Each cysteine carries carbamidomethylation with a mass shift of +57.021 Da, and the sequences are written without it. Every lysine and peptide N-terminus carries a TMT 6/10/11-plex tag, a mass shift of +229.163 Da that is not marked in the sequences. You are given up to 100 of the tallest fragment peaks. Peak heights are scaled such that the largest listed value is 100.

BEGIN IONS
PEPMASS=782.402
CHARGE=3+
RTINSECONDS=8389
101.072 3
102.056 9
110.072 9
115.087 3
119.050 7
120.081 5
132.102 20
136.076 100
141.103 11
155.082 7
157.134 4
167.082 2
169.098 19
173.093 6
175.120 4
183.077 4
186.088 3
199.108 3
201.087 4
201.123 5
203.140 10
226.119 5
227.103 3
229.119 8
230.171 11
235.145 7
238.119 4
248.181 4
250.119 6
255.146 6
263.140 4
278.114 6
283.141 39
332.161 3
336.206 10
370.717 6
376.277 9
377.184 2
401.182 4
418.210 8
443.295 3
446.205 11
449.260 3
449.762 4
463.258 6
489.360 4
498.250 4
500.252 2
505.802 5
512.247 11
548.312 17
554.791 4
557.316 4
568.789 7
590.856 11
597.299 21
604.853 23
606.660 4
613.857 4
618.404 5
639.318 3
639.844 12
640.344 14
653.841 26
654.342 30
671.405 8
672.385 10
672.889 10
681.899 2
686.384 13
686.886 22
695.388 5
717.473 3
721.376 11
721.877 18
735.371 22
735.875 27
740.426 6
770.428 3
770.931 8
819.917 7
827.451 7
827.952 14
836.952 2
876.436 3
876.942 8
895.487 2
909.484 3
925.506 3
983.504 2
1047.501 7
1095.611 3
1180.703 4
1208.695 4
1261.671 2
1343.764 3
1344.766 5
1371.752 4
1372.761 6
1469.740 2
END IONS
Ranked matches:
#1 GRLDS[+79.9663]GQLGLYPANYVEAI 99%
Modified residues: phosphorylation on S5; Share of listed intensity explained: 57%; Species: Mus musculus; Neutral mass: 2344.184 Da; Order not fixed by the main ion series: G1-R2, L3-D4, S5-Q7, P12-E17
Marked peaks: immonium Q 101.072; immonium E 102.056; y(1)+ 132.102; immonium Y 136.076; y(2)+ 203.140; tag ion 230.171; int(PAN) 283.141; int(YPA) 332.161; b(4)++ 336.206; b(5)-H3PO4++ 370.717; int(NYV) 377.184; b(2)+ 443.295; int(YPAN) 446.205; b(7)-H3PO4++ 463.258; b(7)++ 512.247; b(9)-H3PO4++ 548.312; b(8)++ 568.789; b(9)++ 597.299; b(10)-H3PO4++ 604.853; b(10)++ 653.841; b(10)++ isotope 654.342; b(4)+ 671.405; b(11)-H3PO4++ 686.384; b(11)-H3PO4++ isotope 686.886; b(11)++ 735.371; b(11)++ isotope 735.875; b(5)-H3PO4+ 740.426; b(13)-H3PO4++ 770.428; b(14)-H3PO4++ 827.451; b(14)-H3PO4++ isotope 827.952; b(7)-H3PO4+ 925.506; b(9)-H3PO4+ 1095.611; b(10)-H3PO4+ 1208.695; b(11)-H3PO4+ 1371.752; b(11)+ 1469.740

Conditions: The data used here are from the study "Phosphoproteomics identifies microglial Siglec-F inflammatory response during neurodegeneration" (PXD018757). Species of origin: Mus musculus. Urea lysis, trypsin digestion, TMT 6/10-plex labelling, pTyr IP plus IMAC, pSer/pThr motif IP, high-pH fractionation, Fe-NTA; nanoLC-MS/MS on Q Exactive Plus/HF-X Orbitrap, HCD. Sample details: method: TMT labelled, phosphopeptide enrichment, LC-MS/MS. The enzyme used for digestion was trypsin. The spectra were recorded with HCD fragmentation.